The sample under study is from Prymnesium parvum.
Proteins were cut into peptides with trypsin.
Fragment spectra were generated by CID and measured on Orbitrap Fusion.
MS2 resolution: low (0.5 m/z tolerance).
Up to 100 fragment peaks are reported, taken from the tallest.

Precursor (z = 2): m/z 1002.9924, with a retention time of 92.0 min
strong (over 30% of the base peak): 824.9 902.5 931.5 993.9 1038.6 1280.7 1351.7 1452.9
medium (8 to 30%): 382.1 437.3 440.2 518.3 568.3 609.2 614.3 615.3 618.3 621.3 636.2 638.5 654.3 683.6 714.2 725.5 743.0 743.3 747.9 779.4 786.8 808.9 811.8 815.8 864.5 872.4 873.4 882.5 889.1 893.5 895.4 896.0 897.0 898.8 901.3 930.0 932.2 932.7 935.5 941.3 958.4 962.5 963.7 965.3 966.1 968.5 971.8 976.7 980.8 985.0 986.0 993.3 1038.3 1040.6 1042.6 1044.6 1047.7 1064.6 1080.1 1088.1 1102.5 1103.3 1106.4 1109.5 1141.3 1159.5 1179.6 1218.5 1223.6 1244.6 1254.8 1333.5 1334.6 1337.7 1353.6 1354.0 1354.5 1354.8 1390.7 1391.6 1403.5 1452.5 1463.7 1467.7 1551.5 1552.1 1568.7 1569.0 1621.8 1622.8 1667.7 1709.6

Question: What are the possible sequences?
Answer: AGIDPVTATDEANEALVYR, firm

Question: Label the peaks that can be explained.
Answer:
- y3, 437.3
- y5, 621.3
- y7, 864.5
- y8, 935.5
- y9, 1064.6
- y10, 1179.6
- y11, 1280.7
- y12, 1351.7
- y13, 1452.9
- y15²⁺, 824.9
- y16²⁺, 882.5
- b7, 654.3
- b8, 725.5
- prec-H2O²⁺, 993.9

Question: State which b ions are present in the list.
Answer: b7 and b8.